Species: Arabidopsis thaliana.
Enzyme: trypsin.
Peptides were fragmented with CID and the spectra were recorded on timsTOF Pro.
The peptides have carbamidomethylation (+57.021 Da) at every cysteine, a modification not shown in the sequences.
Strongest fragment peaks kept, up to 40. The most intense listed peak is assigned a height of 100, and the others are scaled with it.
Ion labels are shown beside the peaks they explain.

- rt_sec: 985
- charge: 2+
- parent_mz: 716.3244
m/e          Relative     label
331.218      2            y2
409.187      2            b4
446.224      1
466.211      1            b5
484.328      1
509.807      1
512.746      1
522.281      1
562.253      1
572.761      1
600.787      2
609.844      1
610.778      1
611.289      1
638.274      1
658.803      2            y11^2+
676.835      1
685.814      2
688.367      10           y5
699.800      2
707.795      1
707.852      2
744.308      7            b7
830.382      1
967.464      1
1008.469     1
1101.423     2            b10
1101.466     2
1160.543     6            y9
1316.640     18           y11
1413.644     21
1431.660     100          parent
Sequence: DVGHGYDMPERR (99%)
Mods: none; Molecular formula: C59H90N20O20S; Theoretical neutral mass: 1430.6361 Da; Precursor error: -1.3 ppm; Explained intensity: 76%; Bond coverage: 6 of 11; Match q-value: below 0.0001; Observed mass: 1430.634 Da